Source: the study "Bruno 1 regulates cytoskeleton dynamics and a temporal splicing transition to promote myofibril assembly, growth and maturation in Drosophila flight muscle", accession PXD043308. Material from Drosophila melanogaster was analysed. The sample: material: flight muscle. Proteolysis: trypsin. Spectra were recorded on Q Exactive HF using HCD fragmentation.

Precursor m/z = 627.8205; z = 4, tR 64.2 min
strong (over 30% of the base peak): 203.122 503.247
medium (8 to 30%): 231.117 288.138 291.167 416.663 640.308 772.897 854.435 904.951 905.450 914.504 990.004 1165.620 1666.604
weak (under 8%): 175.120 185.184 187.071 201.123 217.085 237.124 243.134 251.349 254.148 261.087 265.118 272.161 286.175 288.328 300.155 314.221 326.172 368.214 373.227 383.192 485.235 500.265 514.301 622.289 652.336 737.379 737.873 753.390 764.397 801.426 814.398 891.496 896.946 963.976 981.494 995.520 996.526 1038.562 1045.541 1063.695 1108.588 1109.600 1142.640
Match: MVGIEGITYAGNHGLEILHPDGSK (secure, 99%)
Modified residues: none; Formula: C110H174N30O35S; Error: +2.0 ppm; From protein: BcDNA.GH08860 (Tps1, Q9Y119); Residues: 586-609; Taxon: Drosophila melanogaster; Order not shown by the fragments: M1-V2, I4-E5, G6-I7, G11-H13, G14-L15, E16-I17, P20-D21, G22-K24
Peak annotations: int(EG) 187.071 | a2 203.122 | b2 231.117 | int(TY-CO) 237.124 | int(IE) 243.134 | int(GIT-H2O) 254.148 | int(TY) 265.118 | int(GIT) 272.161 | b3 288.138 | y3 291.167 | int(GIE) 300.155 | y5-H2O 485.235 | y5 503.247 | y6-H2O 622.289 | y6 640.308 | y14²⁺ 737.379 | y7 753.390 | y15²⁺ 772.897 | b8 801.426 | y16²⁺ 854.435 | y17²⁺ 904.951 | y17²⁺ iso1 905.450 | y19-NH3²⁺ 981.494 | y19²⁺ 990.004 | y9 995.520 | y9 iso1 996.526 | y11 1165.620